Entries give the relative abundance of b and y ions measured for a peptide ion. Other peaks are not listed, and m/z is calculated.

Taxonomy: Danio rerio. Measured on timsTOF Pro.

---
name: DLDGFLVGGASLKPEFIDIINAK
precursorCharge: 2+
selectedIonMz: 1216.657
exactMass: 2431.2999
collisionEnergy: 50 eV
peaks:
  - [218.150, 902, "y2"]
  - [332.193, 885, "y3"]
  - [401.167, 1000, "b4"]
  - [445.277, 508, "y4"]
  - [548.235, 738, "b5"]
  - [558.361, 721, "y5"]
  - [661.319, 771, "b6"]
  - [673.388, 705, "y6"]
  - [760.388, 688, "b7"]
  - [817.409, 148, "b8"]
  - [874.430, 377, "b9"]
  - [945.468, 426, "b10"]
  - [1145.584, 148, "b12"]
  - [1159.636, 410, "y10"]
  - [1287.731, 148, "y11"]

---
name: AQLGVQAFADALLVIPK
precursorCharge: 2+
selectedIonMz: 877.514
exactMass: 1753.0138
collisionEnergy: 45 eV
peaks:
  - [200.103, 128, "b2"]
  - [244.166, 762, "y2"]
  - [313.187, 901, "b3"]
  - [357.250, 657, "y3"]
  - [370.208, 541, "b4"]
  - [456.318, 349, "y4"]
  - [469.277, 1000, "b5"]
  - [569.402, 430, "y5"]
  - [597.336, 151, "b6"]
  - [668.373, 326, "b7"]
  - [682.486, 128, "y6"]
  - [753.523, 355, "y7"]
  - [815.441, 64, "b8"]
  - [868.550, 221, "y8"]
  - [886.478, 70, "b9"]
  - [939.587, 430, "y9"]
  - [1001.505, 64, "b10"]
  - [1072.542, 52, "b11"]
  - [1086.656, 58, "y10"]
  - [1157.693, 349, "y11"]
  - [1285.751, 349, "y12"]
  - [1441.841, 134, "y14"]

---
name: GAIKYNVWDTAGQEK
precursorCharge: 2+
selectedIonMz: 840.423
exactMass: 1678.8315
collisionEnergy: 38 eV
peaks:
  - [532.273, 1000, "y5"]
  - [533.308, 650, "b5"]
  - [633.320, 633, "y6"]
  - [647.351, 600, "b6"]
  - [748.347, 400, "y7"]
  - [934.427, 383, "y8"]
  - [1033.495, 333, "y9"]
  - [1310.601, 550, "y11"]

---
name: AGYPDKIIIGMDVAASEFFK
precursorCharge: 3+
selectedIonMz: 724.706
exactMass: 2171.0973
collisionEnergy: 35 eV
peaks:
  - [292.129, 592, "b3"]
  - [294.181, 438, "y2"]
  - [389.182, 331, "b4"]
  - [441.250, 492, "y3"]
  - [449.737, 415, "y8^2"]
  - [486.282, 438, "b9^2"]
  - [504.209, 292, "b5"]
  - [514.792, 492, "b10^2"]
  - [570.292, 277, "y4"]
  - [632.304, 154, "b6"]
  - [637.826, 392, "b12^2"]
  - [657.324, 662, "y5"]
  - [657.824, 238, "y12^2"]
  - [687.360, 354, "b13^2"]
  - [728.361, 646, "y6"]
  - [745.388, 977, "b7"]
  - [758.397, 577, "b15^2"]
  - [799.398, 1000, "y7"]
  - [801.913, 338, "b16^2"]
  - [858.472, 377, "b8"]
  - [898.467, 254, "y8"]
  - [940.995, 277, "y17^2"]
  - [971.556, 461, "b9"]
  - [1013.494, 408, "y9"]
  - [1013.503, 331, "b19^2"]
  - [1028.578, 331, "b10"]
  - [1051.037, 562, "y19^2"]
  - [1144.534, 69, "y10"]
  - [1201.556, 154, "y11"]
  - [1274.645, 223, "b12"]

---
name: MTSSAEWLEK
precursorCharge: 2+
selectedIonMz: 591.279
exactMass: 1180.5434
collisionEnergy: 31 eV
peaks:
  - [233.095, 777, "b2"]
  - [276.155, 634, "y2"]
  - [389.239, 732, "y3"]
  - [407.159, 339, "b4"]
  - [478.197, 179, "b5"]
  - [575.319, 1000, "y4"]
  - [607.239, 232, "b6"]
  - [704.361, 428, "y5"]
  - [775.398, 759, "y6"]
  - [793.319, 232, "b7"]
  - [862.430, 447, "y7"]
  - [906.403, 196, "b8"]
  - [949.463, 777, "y8"]
  - [1035.445, 214, "b9"]
  - [1050.510, 107, "y9"]

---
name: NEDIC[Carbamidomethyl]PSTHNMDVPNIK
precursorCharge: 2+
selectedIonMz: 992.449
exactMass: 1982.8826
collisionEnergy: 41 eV
peaks:
  - [244.093, 356, "b2"]
  - [260.197, 287, "y2"]
  - [359.120, 896, "b3"]
  - [374.240, 426, "y3"]
  - [471.293, 1000, "y4"]
  - [472.204, 426, "b4"]
  - [570.361, 278, "y5"]
  - [632.234, 417, "b5"]
  - [685.388, 165, "y6"]
  - [729.287, 165, "b6"]
  - [816.428, 365, "y7"]
  - [917.367, 409, "b8"]
  - [930.471, 348, "y8"]
  - [1054.426, 235, "b9"]
  - [1067.530, 348, "y9"]
  - [1168.469, 217, "b10"]
  - [1168.578, 78, "y10"]
  - [1414.536, 96, "b12"]
  - [1513.605, 87, "b13"]

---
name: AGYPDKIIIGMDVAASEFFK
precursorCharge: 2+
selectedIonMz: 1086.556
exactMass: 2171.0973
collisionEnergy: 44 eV
peaks:
  - [292.129, 418, "b3"]
  - [632.304, 473, "b6"]
  - [657.324, 164, "y5"]
  - [728.361, 691, "y6"]
  - [745.388, 527, "b7"]
  - [799.398, 273, "y7"]
  - [858.472, 1000, "b8"]
  - [898.467, 164, "y8"]
  - [971.556, 418, "b9"]
  - [1013.494, 545, "y9"]
  - [1028.578, 164, "b10"]
  - [1144.534, 545, "y10"]
  - [1159.618, 473, "b11"]
  - [1201.556, 400, "y11"]
  - [1274.645, 164, "b12"]
  - [1314.640, 164, "y12"]